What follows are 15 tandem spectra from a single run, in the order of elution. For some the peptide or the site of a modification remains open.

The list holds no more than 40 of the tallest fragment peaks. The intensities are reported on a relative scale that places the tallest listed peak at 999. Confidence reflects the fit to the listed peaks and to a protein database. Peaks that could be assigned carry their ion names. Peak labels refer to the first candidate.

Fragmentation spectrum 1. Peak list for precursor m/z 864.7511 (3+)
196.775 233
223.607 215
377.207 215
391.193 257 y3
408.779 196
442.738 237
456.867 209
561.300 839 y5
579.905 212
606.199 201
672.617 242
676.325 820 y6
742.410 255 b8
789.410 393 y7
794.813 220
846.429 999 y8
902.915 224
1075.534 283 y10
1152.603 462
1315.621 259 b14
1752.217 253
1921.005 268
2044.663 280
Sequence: VDKGTAGLNGTDGETTTQGLDGLSER
Match confidence: fairly high, 90%
Close rivals: none close
Formula: C104H174N32O45; Protein match: Fructose-bisphosphate aldolase (aldob, A0A8C4EGH7); Position in protein: 157-182

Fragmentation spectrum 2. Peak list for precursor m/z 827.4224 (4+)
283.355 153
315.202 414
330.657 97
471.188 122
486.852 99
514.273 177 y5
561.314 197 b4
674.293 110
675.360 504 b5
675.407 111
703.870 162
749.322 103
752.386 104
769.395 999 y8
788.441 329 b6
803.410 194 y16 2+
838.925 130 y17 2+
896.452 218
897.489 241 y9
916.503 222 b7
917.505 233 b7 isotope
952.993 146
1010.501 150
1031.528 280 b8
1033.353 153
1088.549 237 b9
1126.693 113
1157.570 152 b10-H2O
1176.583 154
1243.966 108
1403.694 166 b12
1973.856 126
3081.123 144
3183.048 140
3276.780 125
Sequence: RIYQNIQDGSLDLNAAESGVQHKPSAPQGGR
Match confidence: fairly high, 90%
Close rivals: none close
Formula: C139H224N46O48; Protein match: Ras-related protein Rab-14 (LOC127360064, A0A8P4KE37); Position in protein: 171-201

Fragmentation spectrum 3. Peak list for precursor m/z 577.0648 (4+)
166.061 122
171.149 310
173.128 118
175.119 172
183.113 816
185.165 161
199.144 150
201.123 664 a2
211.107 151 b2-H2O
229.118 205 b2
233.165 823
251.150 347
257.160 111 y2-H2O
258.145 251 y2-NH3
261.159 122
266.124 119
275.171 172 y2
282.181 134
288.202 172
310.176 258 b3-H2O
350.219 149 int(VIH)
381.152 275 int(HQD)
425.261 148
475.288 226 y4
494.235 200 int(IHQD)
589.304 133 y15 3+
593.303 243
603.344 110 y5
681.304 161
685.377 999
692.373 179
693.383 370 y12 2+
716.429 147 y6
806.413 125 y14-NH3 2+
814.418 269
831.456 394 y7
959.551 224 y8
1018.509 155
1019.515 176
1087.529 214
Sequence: EVVVIHQDPESLKDIQSLQK
Match confidence: fairly high, 90%
Close rivals: none close
Formula: C101H169N27O34; Protein match: Isoleucine--tRNA ligase, cytoplasmic (IARS, E6ZFB3); Position in protein: 739-758
Probably co-isolated: YIGGC(cam)C(cam)GFEPYHIR, 3+, precursor 576.93. Ions: 175.119 y1, 288.202 y2, 425.261 y3, 685.377 y5, 814.418 y6, 1018.509 y8

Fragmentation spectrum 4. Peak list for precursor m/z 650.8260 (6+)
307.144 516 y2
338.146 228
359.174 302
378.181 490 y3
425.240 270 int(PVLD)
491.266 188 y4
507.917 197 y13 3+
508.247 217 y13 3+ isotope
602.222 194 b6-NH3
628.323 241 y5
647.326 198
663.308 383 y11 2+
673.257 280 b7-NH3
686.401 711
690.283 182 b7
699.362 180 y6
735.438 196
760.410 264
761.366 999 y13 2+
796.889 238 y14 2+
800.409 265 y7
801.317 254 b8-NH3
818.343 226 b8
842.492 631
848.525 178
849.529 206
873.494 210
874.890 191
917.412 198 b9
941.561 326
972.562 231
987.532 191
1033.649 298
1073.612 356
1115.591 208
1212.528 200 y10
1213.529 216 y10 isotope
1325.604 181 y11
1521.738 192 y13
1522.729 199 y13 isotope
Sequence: GADNFNAQVIILNHPGQINAGYAPVLDC(cam)HTAHIAC(cam)K
Match confidence: fairly high, 90%
Close rivals: none close
Formula: C170H263N51O51S2

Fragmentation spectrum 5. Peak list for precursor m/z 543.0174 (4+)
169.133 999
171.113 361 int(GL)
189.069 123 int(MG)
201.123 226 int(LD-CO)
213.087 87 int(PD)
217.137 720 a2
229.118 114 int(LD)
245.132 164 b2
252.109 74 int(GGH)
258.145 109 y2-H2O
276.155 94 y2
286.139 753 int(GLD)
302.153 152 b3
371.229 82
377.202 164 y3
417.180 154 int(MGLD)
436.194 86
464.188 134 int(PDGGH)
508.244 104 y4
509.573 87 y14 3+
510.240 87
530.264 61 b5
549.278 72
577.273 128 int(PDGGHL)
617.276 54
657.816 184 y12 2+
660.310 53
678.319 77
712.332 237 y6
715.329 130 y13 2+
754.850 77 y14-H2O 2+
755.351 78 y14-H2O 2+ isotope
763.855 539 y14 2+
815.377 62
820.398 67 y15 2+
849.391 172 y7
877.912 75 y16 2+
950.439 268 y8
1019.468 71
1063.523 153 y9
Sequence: IMGLDLPDGGHLTHGFMTEK
Match confidence: high, 99%
Close rivals: none close
Formula: C95H149N25O29S2

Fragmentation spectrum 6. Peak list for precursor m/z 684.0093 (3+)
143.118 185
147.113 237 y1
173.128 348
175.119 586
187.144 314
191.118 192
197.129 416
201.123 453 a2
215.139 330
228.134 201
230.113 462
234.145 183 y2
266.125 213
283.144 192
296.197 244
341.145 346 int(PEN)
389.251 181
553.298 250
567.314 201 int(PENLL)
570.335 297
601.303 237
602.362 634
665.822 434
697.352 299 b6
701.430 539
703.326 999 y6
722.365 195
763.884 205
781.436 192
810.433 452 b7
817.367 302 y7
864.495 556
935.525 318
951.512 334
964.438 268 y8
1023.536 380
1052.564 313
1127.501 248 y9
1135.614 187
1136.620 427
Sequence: DLKPENLLYFNPQDESK
Match confidence: high, 99%
Close rivals: none close
Formula: C92H140N22O31; Protein match: Calcium/calmodulin-dependent protein kinase 1Da (camk1da, A0A8P4GC28); Position in protein: 146-162

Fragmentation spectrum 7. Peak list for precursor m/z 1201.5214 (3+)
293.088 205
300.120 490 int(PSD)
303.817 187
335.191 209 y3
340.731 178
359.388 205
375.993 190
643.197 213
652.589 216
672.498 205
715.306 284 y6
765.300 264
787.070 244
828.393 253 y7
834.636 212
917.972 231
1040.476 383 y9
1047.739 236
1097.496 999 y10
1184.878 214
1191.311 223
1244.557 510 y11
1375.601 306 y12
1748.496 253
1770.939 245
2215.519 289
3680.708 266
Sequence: IFPSDLDQSNM(ox)HGDSQYYIMFGPDIC(cam)GYSTK
Match confidence: low, 60%
Close rivals: none close

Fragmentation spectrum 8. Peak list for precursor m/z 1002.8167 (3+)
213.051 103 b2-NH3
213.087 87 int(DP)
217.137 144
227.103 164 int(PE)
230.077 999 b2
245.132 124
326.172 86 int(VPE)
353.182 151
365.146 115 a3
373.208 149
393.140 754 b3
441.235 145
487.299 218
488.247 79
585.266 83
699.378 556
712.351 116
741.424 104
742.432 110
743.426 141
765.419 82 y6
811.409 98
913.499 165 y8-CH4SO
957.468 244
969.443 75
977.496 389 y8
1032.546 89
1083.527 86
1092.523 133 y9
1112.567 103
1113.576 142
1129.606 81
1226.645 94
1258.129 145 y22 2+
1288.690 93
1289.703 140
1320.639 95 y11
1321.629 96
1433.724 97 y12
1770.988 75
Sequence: DNYVPEVSALDQELIEVDPDTKEM(ox)LK
Match confidence: fairly high, 90%
Close rivals: none close
Formula: C130H208N30O49S; Protein match: Small ribosomal subunit protein eS17 (zgc:114188, A0A8P4KQ87); Position in protein: 82-107

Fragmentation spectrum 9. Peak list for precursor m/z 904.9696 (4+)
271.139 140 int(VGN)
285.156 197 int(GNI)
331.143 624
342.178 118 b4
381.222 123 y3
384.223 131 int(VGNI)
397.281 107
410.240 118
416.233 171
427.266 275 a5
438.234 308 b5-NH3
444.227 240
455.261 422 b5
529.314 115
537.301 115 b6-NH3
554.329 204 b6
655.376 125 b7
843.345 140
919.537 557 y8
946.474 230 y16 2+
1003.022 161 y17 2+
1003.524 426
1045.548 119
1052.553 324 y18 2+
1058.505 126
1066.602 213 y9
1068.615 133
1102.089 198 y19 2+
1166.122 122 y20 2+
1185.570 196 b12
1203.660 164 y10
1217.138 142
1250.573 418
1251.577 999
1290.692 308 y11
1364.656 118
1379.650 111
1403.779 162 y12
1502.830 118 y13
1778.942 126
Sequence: AVGNIVTGTDEQTQVVLNC(cam)DVLSHFPNLLTHPK
Match confidence: high, 99%
Close rivals: none close
Formula: C158H254N44O51S

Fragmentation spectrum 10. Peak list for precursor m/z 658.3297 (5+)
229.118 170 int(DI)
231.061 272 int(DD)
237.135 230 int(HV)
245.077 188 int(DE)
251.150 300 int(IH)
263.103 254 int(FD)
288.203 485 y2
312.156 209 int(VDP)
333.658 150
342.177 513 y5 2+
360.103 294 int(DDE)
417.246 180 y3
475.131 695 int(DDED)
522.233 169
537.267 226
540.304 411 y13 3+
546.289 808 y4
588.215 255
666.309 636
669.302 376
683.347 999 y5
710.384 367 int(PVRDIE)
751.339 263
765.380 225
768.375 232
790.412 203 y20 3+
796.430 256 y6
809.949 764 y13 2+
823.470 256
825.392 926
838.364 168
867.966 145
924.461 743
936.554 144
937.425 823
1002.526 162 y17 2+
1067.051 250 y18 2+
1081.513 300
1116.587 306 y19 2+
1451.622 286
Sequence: AFDDEDIIHVEGNVDPVRDIEIIHEELR
Match confidence: fairly high, 90%
Close rivals: none close
Formula: C143H223N39O50

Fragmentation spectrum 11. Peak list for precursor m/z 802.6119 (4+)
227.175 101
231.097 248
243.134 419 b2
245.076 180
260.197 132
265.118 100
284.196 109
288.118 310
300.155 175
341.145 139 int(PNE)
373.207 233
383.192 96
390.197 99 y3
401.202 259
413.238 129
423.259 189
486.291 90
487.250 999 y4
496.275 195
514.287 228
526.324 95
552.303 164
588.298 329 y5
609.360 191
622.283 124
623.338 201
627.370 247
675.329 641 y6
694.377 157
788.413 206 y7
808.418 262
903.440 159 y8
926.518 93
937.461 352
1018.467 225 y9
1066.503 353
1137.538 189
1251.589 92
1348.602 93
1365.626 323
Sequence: LEYTEALAMLHEAGVEMGDEDDLSTPNEK
Match confidence: fairly high, 90%
Close rivals: none close
Formula: C135H211N33O53S2; Protein match: Aspartate--tRNA ligase, cytoplasmic (dars1, A0A8C4I1I2); Position in protein: 376-404

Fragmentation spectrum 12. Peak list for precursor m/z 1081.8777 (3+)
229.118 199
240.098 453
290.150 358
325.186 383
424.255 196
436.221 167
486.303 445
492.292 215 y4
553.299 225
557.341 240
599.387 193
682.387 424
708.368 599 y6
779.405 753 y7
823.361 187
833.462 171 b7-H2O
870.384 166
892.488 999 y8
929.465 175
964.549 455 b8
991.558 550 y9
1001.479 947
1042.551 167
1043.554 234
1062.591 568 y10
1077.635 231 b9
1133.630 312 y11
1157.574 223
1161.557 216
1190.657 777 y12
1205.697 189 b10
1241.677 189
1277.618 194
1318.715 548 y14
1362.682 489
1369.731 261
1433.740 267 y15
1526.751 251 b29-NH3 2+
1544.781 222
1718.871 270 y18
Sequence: KVFDFLTLLQC(cam)C(cam)PTSDGAGAAVLASEAFVR
Match confidence: fairly high, 90%
Close rivals: none close
Formula: C144H227N37O44S2; Protein match: Sterol carrier protein 2 (scp2a, A0A8P4K8Q8); Position in protein: 209-238

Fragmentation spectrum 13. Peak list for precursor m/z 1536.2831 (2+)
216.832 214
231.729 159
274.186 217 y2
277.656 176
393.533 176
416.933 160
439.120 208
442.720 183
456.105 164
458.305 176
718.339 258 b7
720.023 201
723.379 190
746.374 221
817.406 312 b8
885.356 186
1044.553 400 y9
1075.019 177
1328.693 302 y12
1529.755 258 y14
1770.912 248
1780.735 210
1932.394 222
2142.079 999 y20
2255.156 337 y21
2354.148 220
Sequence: AFADALEVIPMALAENSGLNPIQTMAEVR
Match confidence: fairly high, 90%
Close rivals: none close
Formula: C134H219N35O43S2

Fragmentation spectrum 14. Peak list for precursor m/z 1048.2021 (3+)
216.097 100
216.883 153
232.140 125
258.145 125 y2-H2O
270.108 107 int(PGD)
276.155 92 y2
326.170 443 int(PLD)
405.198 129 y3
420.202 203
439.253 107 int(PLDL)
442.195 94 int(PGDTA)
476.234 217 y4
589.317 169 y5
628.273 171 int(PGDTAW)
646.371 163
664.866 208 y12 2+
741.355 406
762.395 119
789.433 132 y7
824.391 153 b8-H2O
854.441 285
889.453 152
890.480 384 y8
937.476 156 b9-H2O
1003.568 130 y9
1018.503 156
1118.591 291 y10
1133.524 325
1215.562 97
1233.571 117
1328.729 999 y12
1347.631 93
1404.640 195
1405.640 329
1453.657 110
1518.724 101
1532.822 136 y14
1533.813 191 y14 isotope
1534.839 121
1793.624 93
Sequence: TIPGDTAWLLYDTYGFPLDLTSLIAEEK
Match confidence: fairly high, 90%
Close rivals: none close
Formula: C147H220N30O46; Protein match: Alanine--tRNA ligase (AARS, A0A8C4ETP0); Position in protein: 441-468

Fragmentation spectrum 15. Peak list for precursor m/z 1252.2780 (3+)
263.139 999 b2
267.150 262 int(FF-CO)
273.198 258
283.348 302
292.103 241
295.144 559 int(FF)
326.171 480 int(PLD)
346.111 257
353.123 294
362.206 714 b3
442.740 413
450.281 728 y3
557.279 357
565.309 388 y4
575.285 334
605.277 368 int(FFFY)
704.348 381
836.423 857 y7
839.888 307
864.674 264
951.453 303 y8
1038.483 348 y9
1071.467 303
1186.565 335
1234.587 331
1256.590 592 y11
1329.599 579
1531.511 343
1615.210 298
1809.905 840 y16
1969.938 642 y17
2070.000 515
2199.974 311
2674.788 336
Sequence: YVVFFFYPLDFTFVC(cam)PTEIIAFSDAAEDFRK
Match confidence: fairly high, 90%
Close rivals: none close
Formula: C183H252N36O48S; Protein match: thioredoxin-dependent peroxiredoxin (A0A8J9S2M9); Position in protein: 38-68

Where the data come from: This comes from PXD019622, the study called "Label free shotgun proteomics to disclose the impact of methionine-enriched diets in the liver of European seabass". The sample comes from Dicentrarchus labrax. Sample conditions: material: liver; time: 85 days of feeding. Digested with trypsin. Measured on Q Exactive.